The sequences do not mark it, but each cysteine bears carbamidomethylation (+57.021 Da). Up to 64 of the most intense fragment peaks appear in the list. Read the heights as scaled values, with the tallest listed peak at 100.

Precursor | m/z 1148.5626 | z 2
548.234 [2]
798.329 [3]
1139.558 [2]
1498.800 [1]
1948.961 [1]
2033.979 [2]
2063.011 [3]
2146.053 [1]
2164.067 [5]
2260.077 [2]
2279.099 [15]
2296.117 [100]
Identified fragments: y5 at 548.234, y7 +SY at 798.329, y20 at 2033.979, b15 at 1498.800, b19 at 1948.961, b20 +N at 2063.011, b21 +T at 2164.067, b21-H2O at 2146.053, precursor-H2O++ at 1139.558, precursor at 2296.117
Leading candidate: VYGAGTTPLHLTSTVSYEANTN
Confidence: 90%
Other possibilities: none
Mods: none
Molecular formula: C100H154N26O36
Monoisotopic mass: 2295.1019 Da
Error: +3.8 ppm
Bonds covered: 6 of 21
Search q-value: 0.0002

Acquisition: In terms of species, the sample is from Phytophthora nicotianae. Conditions of this sample: material: zoospore cell body membrane fraction; time: zoospore stage; medium: V8 liquid medium, then 2% water agar for 7 days, zoospores released in water; extract: membrane-enriched (Mem-PER), SDS-PAGE gel band in-gel tryptic digest. The peptides result from digestion with trypsin. Spectra from timsTOF Pro.